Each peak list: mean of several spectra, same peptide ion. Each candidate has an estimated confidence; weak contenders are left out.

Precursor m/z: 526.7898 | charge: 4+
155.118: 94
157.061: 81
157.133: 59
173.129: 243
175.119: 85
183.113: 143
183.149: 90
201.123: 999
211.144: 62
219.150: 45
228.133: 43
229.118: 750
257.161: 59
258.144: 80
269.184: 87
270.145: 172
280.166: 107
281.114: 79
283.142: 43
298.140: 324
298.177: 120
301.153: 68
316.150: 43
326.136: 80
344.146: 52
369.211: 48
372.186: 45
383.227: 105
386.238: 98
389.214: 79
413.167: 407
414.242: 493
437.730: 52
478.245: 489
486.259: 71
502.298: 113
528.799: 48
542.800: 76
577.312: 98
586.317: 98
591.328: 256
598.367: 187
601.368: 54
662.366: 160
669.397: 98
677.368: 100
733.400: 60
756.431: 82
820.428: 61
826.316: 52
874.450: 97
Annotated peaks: [(175.119, "y1"), (257.161, "y2-NH3"), (280.166, "internal-SPL-H2O"), (298.177, "internal-SPL"), (414.242, "y4-CH4SO"), (437.730, "b7^2"), (478.245, "y4"), (486.259, "b8^2"), (542.800, "b9^2"), (577.312, "b10-H2O^2"), (586.317, "b10^2"), (591.328, "y5"), (598.367, "y6-CH4SO"), (662.366, "y6"), (669.397, "y7-CH4SO"), (677.368, "b12-H2O^2"), (733.400, "y7"), (756.431, "y8-CH4SO"), (820.428, "y8"), (874.450, "b7")]
Possible sequences:
* HKNIFFSPLSLSAALGM[+15.9949]VR, near certain
Modified residues: oxidation on M17 | Formula: C96H154N26O25S | Explained intensity: 38% | Protein: Serpin B12 (SERPINB12, Q96P63) | Position in protein: 25-43 | Protein's organism: Homo sapiens

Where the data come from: The sample originates from Homo sapiens. Fragmented using HCD.